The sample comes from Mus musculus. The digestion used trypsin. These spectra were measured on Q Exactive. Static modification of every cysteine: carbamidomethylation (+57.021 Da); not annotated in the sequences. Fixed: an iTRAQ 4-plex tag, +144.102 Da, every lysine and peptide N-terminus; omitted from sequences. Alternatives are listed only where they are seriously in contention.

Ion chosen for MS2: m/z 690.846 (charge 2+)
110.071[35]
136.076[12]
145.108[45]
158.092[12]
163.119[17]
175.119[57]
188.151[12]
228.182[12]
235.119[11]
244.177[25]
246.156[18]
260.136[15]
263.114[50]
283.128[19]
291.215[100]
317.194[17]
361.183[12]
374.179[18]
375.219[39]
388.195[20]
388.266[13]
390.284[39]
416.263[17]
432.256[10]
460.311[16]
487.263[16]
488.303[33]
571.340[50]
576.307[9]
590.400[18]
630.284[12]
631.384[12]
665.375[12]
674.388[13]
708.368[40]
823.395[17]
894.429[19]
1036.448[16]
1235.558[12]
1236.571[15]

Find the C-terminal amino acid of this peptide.
Arginine, i.e. R.

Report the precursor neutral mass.
Subtract 1.00728 from the m/z and multiply the result by 2: 1379.677 Da.

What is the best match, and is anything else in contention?
DQVAN[Deamidated]SAFVER
How sure: 99%
Other contenders: none in contention

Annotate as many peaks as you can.
ion	m/z
y1	175.119
y6	708.368
y7	823.395
y8	894.429
b1	260.136
b2	388.195
b3	487.263
y1-NH3	158.092
intact tag	145.108

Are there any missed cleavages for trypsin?
None present.

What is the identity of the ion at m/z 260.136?
m/z 260.136 is assigned as b1, that is, the first residue (D), charge 1+.

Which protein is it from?
Heat shock protein HSP 90-alpha (Hsp90aa1, P07901), residues 501 to 511.